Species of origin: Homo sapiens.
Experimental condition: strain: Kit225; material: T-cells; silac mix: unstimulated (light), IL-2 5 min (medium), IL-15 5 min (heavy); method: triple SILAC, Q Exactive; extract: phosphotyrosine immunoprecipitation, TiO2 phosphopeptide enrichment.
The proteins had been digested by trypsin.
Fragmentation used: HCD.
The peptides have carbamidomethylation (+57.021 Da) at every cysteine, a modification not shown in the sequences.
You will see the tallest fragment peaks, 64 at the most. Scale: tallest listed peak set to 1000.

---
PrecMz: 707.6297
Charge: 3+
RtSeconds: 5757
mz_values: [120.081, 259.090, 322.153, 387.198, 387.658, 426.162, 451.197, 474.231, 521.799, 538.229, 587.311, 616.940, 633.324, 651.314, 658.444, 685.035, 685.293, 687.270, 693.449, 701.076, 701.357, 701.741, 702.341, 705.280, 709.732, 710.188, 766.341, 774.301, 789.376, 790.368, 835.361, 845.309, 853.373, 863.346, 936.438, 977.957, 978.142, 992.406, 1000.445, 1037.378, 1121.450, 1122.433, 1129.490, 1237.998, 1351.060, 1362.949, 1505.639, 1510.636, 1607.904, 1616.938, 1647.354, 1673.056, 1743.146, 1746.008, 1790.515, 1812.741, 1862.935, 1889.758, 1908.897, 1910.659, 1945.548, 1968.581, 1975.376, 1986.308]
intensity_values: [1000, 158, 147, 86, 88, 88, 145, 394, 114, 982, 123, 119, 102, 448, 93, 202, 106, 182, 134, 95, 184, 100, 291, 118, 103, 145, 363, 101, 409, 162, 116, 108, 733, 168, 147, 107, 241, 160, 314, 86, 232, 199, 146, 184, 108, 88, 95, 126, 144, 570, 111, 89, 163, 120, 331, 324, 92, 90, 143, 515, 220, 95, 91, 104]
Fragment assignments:
120.081	Imm-F
259.090	EE internal
322.153	y2
387.198	y3-CH4SO
426.162	b4-H2O
451.197	y3
474.231	y4-CH4SO
538.229	y4
651.314	y5
687.270	b6-H2O
702.341	y6-CH4SO
705.280	b6
766.341	y6
774.301	b7-H2O
789.376	y7-CH4SO
835.361	y7-H2O
853.373	y7
863.346	b8
936.438	y8-CH4SO
992.406	b9
1000.445	y8
1121.450	b10
1129.490	y9
Likeliest peptide: EGEQNFSAEEFSDISEM[Oxidation]R
Match confidence: 0.99
Modifications: oxidation on M17
Elemental formula: C87H129N23O37S
Calculated mass: 2119.8640 Da
Precursor error: +1.5 ppm
Share of listed intensity explained: 52%
Protein's organism: Homo sapiens
Stretches of unproven order: E1-F6, S7-A8, M17-R18